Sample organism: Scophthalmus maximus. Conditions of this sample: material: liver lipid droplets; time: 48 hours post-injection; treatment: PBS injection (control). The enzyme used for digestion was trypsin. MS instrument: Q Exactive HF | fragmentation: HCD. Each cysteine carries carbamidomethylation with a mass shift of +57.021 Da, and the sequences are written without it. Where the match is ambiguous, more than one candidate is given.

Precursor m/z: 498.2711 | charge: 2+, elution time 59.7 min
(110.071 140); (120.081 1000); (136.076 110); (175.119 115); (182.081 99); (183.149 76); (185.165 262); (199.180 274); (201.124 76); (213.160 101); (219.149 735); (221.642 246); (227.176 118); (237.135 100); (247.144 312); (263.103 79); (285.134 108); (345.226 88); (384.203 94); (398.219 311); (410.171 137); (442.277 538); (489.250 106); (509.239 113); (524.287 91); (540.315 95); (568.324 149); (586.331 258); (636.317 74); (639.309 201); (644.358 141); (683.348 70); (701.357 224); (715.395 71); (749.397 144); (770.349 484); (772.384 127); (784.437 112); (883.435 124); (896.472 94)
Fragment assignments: 110.071 is immonium H | 120.081 is immonium F | 136.076 is immonium Y | 182.081 is y1 | 219.149 is a2 | 247.144 is b2 | 384.203 is int. FHV | 398.219 is int. LFH | 489.250 is y4 | 636.317 is y5 | 644.358 is b5 | 749.397 is y6 | 896.472 is y7
Candidate peptides:
1. VFLFHVAY	high
Mods: none
Monoisotopic mass: 994.5276 Da
Precursor error: +0.0 ppm
Matched intensity: 43%
Bond coverage: 6 of 7
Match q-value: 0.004
Specificity: one end was not made by the enzyme
Order taken from the database: V6-A7